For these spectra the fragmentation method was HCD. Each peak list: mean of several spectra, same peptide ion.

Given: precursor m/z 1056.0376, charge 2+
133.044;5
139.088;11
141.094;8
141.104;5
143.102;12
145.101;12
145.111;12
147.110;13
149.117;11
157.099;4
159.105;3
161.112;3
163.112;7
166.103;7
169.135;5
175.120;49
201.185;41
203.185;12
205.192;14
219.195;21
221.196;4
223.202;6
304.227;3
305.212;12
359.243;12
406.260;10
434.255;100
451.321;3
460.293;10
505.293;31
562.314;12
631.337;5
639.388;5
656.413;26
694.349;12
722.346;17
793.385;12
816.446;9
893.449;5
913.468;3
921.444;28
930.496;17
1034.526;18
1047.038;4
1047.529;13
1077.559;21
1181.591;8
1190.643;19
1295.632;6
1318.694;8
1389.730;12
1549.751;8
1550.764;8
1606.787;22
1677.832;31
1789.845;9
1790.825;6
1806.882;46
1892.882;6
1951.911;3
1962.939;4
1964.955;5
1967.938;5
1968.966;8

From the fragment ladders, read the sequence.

Precursor m/z 1056.0376 at 2+ works out to 2110.061 Da neutral mass.

Beginning at water plus a proton (19.018), read the y ions from the C-terminus:
y1 175.120: +156.102 = R
y3 359.243: +184.123 = a gap that could be A + L/I
y4 460.293: +101.050 = T
y6 656.413: +196.120 = a gap that could be P + V
y(n) 816.446: +160.033 = a gap that could be C + G
y(n) 930.496: +114.050 = N
y(n) 1077.559: +147.063 = F
y(n) 1190.643: +113.084 = L/I
y(n) 1318.694: +128.051 = Q
y(n) 1389.730: +71.036 = A
y(n) 1549.751: +160.021 = a gap that could be C + G
y(n) 1606.787: +57.036 = G
y(n) 1677.832: +71.045 = A
Between the last y ion and the whole peptide (MH+): 433.24 = E with the terminal +304.21

Reading the b ions from the N-terminus, with a proton (1.007) as the start:
b1 434.255: +433.248 = E with the terminal +304.21
b2 505.293: +71.038 = A
b3 562.314: +57.021 = G
b(n) 722.346: +160.032 = a gap that could be C + G
b(n) 793.385: +71.039 = A
b(n) 921.444: +128.059 = Q
b(n) 1034.526: +113.082 = L/I
b(n) 1181.591: +147.065 = F
b(n) 1295.632: +114.041 = N

Partial sequence: [+304.2054]-EAG[gap 160.032]AQLFN[gap 160.033][gap 196.120]T[gap 184.123]R. L = Leu or Ile.

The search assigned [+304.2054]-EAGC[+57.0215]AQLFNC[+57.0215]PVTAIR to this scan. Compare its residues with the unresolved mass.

160.032 Da is C[+57.0215], whose residues add up to 160.031.
160.033 Da is C[+57.0215], whose residues add up to 160.031.
196.120 Da is PV, whose residues add up to 196.121.
184.123 Da is AI, whose residues add up to 184.121.
Whole peptide: calculated 2110.061 Da, measured 2110.061.

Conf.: almost certain, 99%
Fragment matches: y1 = 175.120, y3 = 359.243, y4 = 460.293, y6 = 656.413, y7 = 816.446, y8 = 930.496, y9 = 1077.559, y10 = 1190.643, y11 = 1318.694, y12 = 1389.730, y13 = 1549.751, y14 = 1606.787, y15 = 1677.832, b1 = 434.255, b2 = 505.293, b3 = 562.314, b4 = 722.346, b5 = 793.385, b6 = 921.444, b7 = 1034.526, b8 = 1181.591, b9 = 1295.632, y6-NH3 = 639.388, y8-NH3 = 913.468, b14-NH3 = 1806.882, a1 = 406.260, a4 = 694.349, a6 = 893.449, prec-H2O^2+ = 1047.038, prec-NH3^2+ = 1047.529, Imm-C(cam) = 133.044, intact tag = 305.212, y13 13C = 1550.764